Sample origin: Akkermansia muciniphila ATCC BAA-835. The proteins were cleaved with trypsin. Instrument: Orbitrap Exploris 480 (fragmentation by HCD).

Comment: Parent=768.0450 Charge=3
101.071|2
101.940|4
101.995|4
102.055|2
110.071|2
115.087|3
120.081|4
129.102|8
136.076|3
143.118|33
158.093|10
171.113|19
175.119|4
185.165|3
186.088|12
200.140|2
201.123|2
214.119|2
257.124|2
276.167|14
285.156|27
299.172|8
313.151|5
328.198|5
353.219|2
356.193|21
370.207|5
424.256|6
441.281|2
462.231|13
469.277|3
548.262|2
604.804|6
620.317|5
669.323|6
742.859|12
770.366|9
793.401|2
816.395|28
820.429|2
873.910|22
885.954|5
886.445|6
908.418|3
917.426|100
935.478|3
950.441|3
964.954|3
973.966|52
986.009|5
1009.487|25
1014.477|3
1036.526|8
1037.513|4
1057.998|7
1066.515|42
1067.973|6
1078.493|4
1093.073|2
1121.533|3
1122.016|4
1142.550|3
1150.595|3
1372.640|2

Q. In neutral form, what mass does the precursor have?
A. It comes to 2301.113 Da, via (m/z − 1.00728) × 3.

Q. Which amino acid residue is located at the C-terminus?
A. The residue is arginine (R).

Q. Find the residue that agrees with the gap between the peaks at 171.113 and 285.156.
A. Delta = 114.043; match: asparagine (N) (residue mass 114.043).

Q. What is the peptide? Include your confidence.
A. AVNALSDFFEIQAYRDGETR [very strong, 99%]

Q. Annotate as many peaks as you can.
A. 917.426 y15^2, 973.966 y16^2, 1066.515 y18^2, 143.118 a2, 816.395 y13^2, 285.156 b3, 1009.487 y17^2, 873.910 y14^2, 356.193 b4, 171.113 b2, 276.167 y2, 462.231 y4, 186.088 internal NA, 742.859 y12^2, 158.093 y1-17, 299.172 internal NAL, 1057.998 y18-17^2, 604.804 y10^2, 669.323 y11^2, 328.198 a4, 175.119 y1, 120.081 F immonium, 1078.493 y9-17, 908.418 y15-18^2, 964.954 y16-18^2, 136.076 Y immonium, 950.441 y8-17, 469.277 b5, 201.123 internal LS, 101.071 Q immonium, 214.119 internal VN, 102.055 E immonium, 548.262 y9^2, 441.281 a5

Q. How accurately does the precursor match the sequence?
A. The theoretical m/z is 768.0415, which gives an error of +4.6 ppm.

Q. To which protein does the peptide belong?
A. DNA topoisomerase (ATP-hydrolyzing) (Amuc_1194, B2URD4), residues 116 to 135.

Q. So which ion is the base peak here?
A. What appears at m/z 917.426 is y15^2, namely the last 15 residues (SDFFEIQAYRDGETR), charge 2+.

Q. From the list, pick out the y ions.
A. y1, y2, y4, y9, y10, y11, y12, y13, y14, y15, y16, y17 and y18.